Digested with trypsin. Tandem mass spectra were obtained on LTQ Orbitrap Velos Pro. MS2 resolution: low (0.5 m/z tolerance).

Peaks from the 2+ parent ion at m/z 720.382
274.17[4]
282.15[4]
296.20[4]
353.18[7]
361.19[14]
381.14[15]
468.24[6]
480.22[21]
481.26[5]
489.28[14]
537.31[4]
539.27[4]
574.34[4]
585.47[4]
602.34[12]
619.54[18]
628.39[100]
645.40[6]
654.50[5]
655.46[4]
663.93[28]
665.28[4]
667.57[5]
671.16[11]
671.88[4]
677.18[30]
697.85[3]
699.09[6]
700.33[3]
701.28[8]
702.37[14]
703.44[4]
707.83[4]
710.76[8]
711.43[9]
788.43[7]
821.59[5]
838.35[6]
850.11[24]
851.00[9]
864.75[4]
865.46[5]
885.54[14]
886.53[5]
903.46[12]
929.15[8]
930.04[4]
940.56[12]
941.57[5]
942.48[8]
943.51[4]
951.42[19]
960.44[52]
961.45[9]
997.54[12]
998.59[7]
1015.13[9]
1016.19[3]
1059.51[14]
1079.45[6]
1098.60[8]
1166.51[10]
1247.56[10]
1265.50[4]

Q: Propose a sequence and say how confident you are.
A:
1) [Acetyl]-AAPVVGDADLQSVR (0.99)

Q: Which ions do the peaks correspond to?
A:
mz,ion
628.39,y(12) 2+
960.44,y(9)
663.93,y(13) 2+
480.22,b(5)
951.42,b(10)
619.54,y(12)-H2O 2+
381.14,b(4)
361.19,y(3)
1059.51,y(10)
489.28,y(4)
602.34,y(5)
903.46,y(8)
1166.51,b(12)
1247.56,b(13)-H2O
711.43,p-H2O 2+
961.45,y(9) isotope
942.48,y(9)-H2O
788.43,y(7)
353.18,a(4)
1079.45,b(11)
838.35,b(9)
481.26,b(5) isotope
537.31,b(6)
1265.50,b(13)
282.15,b(3)
274.17,y(2)

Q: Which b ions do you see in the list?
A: b3, b4, b5, b6, b9, b10, b11, b12 and b13.

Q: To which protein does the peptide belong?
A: Cation-transporting P-type ATPase B (ctpB, P9WPT9), residues 2 to 15.